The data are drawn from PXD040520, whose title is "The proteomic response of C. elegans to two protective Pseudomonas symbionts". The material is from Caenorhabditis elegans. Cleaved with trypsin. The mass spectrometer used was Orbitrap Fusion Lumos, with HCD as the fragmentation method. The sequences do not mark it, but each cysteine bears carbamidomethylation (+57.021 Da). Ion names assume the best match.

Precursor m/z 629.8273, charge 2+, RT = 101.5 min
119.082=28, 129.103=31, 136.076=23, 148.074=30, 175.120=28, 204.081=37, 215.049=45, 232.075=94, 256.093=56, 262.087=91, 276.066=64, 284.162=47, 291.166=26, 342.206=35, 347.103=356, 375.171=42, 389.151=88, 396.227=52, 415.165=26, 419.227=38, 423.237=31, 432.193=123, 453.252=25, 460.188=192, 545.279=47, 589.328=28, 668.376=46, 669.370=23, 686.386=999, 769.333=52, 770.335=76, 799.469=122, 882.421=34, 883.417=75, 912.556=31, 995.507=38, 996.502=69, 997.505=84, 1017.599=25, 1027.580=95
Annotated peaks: 291.166 -> y3 +GSK, 419.227 -> y4 +Q, 589.328 -> y6 +GL, 686.386 -> y7 +P, 799.469 -> y8 +I, 912.556 -> y9 +L, 1027.580 -> y10 +D, 232.075 -> b2 +AC, 347.103 -> b3 +D, 460.188 -> b4 +L, 129.103 -> y1-H2O, 668.376 -> y7-H2O, 204.081 -> a2, 432.193 -> a4, 276.066 -> internal CD, 342.206 -> internal DLI, 389.151 -> internal CDL, 396.227 -> internal PGLQ
Suggested sequence: ACDLIPGLQGSK (0.99)
PTMs: only the fixed ones
Chemical formula: C53H91N15O18S
Calculated monoisotopic mass: 1257.6387 Da
Precursor mass error: +1.1 ppm
Intensity explained: 71%
Cleavages seen: 7 of 11
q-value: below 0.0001
Protein: Dimethylglycine dehydrogenase, mitochondrial (CELE_Y37E3.17, A0A486WWC6)
Neutral mass: 1257.640 Da
Order not fixed by the main ion series: A1-C2, G7-L8, G10-K12
Apparently also in the isolation window: TCLICADTFR [z=2] - 175.120 -> y1, 262.087 -> b2, 375.171 -> b3, 423.237 -> y3, 769.333 -> y6, 882.421 -> y7, 995.507 -> y8